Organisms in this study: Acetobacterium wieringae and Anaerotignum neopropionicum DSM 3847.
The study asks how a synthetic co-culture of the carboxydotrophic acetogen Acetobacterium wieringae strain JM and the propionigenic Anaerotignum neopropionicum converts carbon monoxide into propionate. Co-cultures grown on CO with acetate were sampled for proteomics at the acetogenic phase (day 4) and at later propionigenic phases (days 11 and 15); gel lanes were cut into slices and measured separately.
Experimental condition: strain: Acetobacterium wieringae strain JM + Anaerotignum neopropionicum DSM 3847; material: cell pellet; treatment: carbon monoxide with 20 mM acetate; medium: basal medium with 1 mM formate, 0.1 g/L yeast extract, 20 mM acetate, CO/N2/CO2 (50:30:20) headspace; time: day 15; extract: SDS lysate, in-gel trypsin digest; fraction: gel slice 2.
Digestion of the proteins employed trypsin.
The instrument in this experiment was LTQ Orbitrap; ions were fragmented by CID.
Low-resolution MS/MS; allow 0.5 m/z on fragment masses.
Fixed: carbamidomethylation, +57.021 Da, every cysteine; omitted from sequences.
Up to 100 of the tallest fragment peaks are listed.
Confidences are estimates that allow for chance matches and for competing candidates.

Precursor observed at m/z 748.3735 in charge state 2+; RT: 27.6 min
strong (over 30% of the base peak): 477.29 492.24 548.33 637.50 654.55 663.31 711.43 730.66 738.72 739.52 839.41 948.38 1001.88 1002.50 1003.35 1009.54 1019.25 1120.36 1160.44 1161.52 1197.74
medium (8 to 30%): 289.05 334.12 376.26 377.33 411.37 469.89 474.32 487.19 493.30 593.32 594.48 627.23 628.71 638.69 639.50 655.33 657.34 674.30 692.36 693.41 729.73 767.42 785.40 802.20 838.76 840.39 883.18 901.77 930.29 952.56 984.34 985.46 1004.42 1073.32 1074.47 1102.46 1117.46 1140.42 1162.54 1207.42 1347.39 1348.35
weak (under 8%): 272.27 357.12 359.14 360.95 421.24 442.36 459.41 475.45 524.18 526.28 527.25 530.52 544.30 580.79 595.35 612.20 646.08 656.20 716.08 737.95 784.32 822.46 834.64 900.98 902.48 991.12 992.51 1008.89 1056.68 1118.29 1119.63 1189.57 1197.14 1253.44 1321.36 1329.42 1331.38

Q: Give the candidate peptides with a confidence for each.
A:
* GIQGMGLQYATSNR (99%)

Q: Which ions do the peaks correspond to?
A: y2 289.05; y3-NH3 359.14; y3 376.26; y3 isotope 377.33; y4 477.29; b5 487.19; b6-H2O 526.28; b6-NH3 527.25; b6 544.30; y5 548.33; b7 657.34; y12^2 663.31; y6 711.43; b8-H2O 767.42; b8 785.40; y7-NH3 822.46; y7 839.41; y7 isotope 840.39; b9 948.38; y8 952.56; y9-NH3 992.51; b10-NH3 1002.50; y9 1009.54; b12-H2O 1189.57; y11 1197.74